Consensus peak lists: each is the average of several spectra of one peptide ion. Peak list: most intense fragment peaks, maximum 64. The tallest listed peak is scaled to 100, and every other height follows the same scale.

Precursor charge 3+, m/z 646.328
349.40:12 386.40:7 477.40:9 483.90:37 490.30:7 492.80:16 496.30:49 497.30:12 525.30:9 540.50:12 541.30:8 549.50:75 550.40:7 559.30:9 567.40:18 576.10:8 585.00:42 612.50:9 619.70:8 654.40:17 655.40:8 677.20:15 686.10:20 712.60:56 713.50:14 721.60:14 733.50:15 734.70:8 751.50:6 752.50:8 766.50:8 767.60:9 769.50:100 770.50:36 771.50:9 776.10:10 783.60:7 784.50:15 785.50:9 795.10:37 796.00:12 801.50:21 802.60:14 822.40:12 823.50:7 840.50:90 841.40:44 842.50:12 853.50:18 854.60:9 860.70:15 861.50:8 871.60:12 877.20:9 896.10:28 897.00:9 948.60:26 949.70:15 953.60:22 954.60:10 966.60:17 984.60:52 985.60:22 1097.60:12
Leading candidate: LASNPETASLLADSAFMAK
Match confidence: confident
Molecular formula: C84H137N21O29S | Monoisotopic mass: 1935.9612 Da | From protein: Heat shock protein sti1 homolog (sti1, Q9USI5) | Protein positions: 146-164 | Protein's organism: Schizosaccharomyces pombe
Peak identities: y7 at 769.50; y8 at 840.50; b11++ at 549.50; b15-H2O++ at 712.60; b10 at 984.60; y4 at 496.30; y8 M+1 at 841.40; b12++ at 585.00; b16++ at 795.10; b10-H2O++ at 483.90; y7 M+1 at 770.50; b18++ at 896.10; y9 at 953.60; b10 M+1 at 985.60; b14++ at 686.10; y5 at 567.40; b9-H2O at 853.50; y6 at 654.40; b10-H2O at 966.60; b10++ at 492.80; b17++ at 860.70; b8 at 784.50; b15++ at 721.60; y4 M+1 at 497.30; b11-H2O++ at 540.50; b9 at 871.60; y3 at 349.40; b11 at 1097.60; y9 M+1 at 954.60; y9++ at 477.40; y17++ at 877.20; b8 M+1 at 785.50; b9-H2O M+1 at 854.60; b8-H2O at 766.50; y7-NH3 at 752.50; y6 M+1 at 655.40; b4 at 386.40; y7-H2O at 751.50

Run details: Taxon: Schizosaccharomyces pombe. Fragmentation mode: CID. Fragment masses are of low resolution, good to about 0.5 m/z.